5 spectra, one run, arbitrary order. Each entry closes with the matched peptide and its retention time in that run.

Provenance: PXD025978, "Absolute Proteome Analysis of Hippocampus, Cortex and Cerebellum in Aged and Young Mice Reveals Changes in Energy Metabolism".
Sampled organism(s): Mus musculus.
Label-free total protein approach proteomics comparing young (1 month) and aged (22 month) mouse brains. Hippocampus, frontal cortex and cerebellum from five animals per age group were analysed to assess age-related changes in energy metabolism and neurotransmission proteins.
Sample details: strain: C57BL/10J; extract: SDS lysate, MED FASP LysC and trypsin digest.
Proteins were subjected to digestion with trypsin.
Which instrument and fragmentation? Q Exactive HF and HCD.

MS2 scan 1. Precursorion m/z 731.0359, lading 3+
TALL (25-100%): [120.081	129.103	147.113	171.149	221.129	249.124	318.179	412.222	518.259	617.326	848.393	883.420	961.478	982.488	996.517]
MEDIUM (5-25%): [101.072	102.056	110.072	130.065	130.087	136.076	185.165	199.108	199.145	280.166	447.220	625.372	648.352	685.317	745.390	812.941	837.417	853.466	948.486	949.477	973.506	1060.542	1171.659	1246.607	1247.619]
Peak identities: 147.11 y1 | 318.18 y3 | 518.26 y5 | 617.33 y6 | 745.39 y7 | 848.39 y8 | 961.48 y9 | 1060.54 y10 | 1246.61 y12 | 249.12 b2 | 447.22 b4 | 129.10 y1-H2O | 130.09 y1-NH3 | 221.13 a2 | 199.11 internal-PT | 412.22 internal-PTVN | 101.07 imm(Q) | 102.06 imm(E) | 120.08 imm(F) | 1247.62 y12 13C
Matches:
- TFPTVNPSTGEVICQVAEGNK [90%]
RT (min): 92.0

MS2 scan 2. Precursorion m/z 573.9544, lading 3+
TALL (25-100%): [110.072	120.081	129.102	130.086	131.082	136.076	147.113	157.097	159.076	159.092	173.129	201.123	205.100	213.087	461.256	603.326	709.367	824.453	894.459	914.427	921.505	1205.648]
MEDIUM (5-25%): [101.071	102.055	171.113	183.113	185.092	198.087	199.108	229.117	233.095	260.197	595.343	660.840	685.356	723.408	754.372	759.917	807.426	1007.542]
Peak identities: 147.11 y1 | 807.43 y6 | 894.46 y7 | 1007.54 y8 | 1205.65 y10 | 603.33 y10(2+) | 660.84 y11(2+) | 709.37 y12(2+) | 159.08 b2 | 129.10 y1-H2O | 130.09 y1-NH3 | 198.09 b3-H2O | 131.08 a2 | 120.08 imm(F) | 159.09 imm(W)
Matches:
- ASGSPDPTISWFRNGK [99%]
RT (min): 67.3

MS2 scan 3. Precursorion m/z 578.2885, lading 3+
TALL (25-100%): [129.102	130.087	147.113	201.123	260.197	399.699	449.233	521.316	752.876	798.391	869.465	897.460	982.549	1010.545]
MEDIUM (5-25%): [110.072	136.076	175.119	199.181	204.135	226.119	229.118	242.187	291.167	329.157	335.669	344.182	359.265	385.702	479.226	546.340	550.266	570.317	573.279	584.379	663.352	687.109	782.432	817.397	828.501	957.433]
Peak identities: 147.11 y1 | 204.14 y2 | 291.17 y3 | 479.23 y5 | 550.27 y6 | 663.35 y7 | 752.88 y14(2+) | 817.40 y15(2+) | 229.12 b2 | 957.43 b8 | 129.10 y1-H2O | 130.09 y1-NH3 | 201.12 a2
Matches:
- VEAQEREDILAGMSGK [99%]
RT (min): 55.5

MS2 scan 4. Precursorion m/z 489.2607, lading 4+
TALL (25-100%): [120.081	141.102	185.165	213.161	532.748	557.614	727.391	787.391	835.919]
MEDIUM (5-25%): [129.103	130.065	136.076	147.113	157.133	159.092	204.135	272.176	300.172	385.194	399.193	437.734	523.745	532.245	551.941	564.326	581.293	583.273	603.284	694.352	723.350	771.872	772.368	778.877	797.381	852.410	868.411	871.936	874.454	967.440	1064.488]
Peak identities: 147.11 y1 | 564.33 y4 | 727.39 y5 | 874.45 y6 | 437.73 y6(2+) | 694.35 y10(2+) | 787.39 y11(2+) | 835.92 y12(2+) | 557.61 y12(3+) | 581.29 y13(3+) | 213.16 b2 | 129.10 y1-H2O | 778.88 y11-NH3(2+) | 185.17 a2 | 797.38 internal-PWRMPE | 120.08 imm(F) | 136.08 imm(Y) | 159.09 imm(W)
Matches:
- VIAPWRMPEFYNRFK [99%]
RT (min): 85.3

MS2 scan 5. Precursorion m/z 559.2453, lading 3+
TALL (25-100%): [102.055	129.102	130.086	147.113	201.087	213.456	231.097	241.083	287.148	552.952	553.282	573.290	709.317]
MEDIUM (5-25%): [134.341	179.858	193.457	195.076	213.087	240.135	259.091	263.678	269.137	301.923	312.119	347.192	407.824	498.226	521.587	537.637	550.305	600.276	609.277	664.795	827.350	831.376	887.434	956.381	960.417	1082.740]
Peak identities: 147.11 y1 | 347.19 y3 | 573.29 y5 | 287.15 y5(2+) | 831.38 y7 | 960.42 y8 | 609.28 y10(2+) | 709.32 y12(2+) | 259.09 b2 | 129.10 y1-H2O | 130.09 y1-NH3 | 600.28 y10-H2O(2+) | 664.80 y11-H2O(2+) | 241.08 b2-H2O | 312.12 b3-H2O | 827.35 b7-H2O | 956.38 b8-H2O | 102.06 a1 | 231.10 a2 | 201.09 internal-EA
Matches:
- EEAEEKEEEPEAEK [99%]
RT (min): 17.3